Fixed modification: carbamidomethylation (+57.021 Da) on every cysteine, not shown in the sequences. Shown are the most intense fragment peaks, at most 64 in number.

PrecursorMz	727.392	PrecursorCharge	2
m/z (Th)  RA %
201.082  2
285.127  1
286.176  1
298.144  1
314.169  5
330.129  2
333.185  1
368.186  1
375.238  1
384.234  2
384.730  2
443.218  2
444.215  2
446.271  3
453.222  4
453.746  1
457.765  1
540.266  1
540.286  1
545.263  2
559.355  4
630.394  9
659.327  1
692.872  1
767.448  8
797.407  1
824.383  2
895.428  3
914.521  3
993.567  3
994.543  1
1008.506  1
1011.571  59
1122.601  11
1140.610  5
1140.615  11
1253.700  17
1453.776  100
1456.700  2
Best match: AEIEPFHAIAISR
Match probability: 0.99
PTMs: none | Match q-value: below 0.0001 | Protein's organism: Caulobacter vibrioides | Order not fixed by the main ion series: A1-E2, I11-R13
What each peak is:
* 286.176 = a3
* 314.169 = b3
* 375.238 = y3
* 384.234 = y7++
* 443.218 = b4
* 446.271 = y4
* 453.222 = PFHA internal
* 457.765 = y8++
* 540.266 = b5
* 540.286 = b10++
* 559.355 = y5
* 630.394 = y6
* 767.448 = y7
* 824.383 = b7
* 895.428 = b8
* 914.521 = y8
* 993.567 = y9-H2O
* 994.543 = y9-NH3
* 1008.506 = b9
* 1011.571 = y9
* 1122.601 = y10-H2O
* 1140.615 = y10
* 1253.700 = y11
* 1453.776 = precursor

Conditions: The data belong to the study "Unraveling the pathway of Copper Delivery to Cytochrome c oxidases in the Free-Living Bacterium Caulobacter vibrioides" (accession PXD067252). The sample comes from Caulobacter vibrioides NA1000. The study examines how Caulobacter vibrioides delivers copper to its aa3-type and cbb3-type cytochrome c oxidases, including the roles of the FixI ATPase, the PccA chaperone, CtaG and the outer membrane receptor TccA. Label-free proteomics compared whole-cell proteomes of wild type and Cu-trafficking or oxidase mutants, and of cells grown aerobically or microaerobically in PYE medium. Conditions of this sample: strain: NA1000; material: whole cells. The digestion used trypsin. Tandem mass spectra were obtained on timsTOF Pro.